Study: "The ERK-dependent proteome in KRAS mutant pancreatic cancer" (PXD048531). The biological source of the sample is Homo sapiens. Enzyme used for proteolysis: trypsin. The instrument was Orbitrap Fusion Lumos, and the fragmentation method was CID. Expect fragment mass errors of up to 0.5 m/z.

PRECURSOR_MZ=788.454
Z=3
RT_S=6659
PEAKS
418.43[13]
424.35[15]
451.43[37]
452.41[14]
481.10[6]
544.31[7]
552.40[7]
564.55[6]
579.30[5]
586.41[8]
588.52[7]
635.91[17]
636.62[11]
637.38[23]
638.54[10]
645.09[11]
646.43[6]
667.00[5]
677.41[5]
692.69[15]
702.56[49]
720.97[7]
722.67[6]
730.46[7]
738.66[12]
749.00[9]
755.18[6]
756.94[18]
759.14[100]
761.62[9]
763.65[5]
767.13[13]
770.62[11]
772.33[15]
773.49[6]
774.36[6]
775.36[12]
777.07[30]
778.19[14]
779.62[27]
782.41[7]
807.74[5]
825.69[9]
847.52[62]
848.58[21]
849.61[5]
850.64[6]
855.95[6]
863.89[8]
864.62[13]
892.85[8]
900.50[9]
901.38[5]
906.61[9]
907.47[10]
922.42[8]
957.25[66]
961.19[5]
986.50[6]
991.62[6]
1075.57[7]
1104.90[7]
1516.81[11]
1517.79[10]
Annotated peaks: 759.14 is b11++, 957.25 is b14++, 847.52 is y4, 702.56 is b10++, 451.43 is y1, 637.38 is y2, 848.58 is y4 isotope, 635.91 is b9-H2O++, 424.35 is y4++, 452.41 is y1 isotope, 418.43 is b1, 645.09 is b9++, 1516.81 is b11, 1517.79 is b11 isotope, 863.89 is b13++, 586.41 is b3, 782.41 is precursor-H2O+++, 1075.57 is y6, 588.52 is b8++, 579.30 is b8-H2O++
Sequences that fit: {"(tmtpro)-LPAPFEESLDLPLWK(tmtpro)": "99%"}
Modified residues: a TMTpro tag on the N-terminus and a TMTpro tag on K15 | Chemical formula: C101[13C]14H177N19[15N]4O29 | Intensity explained: 55% | Observed mass: 2362.340 Da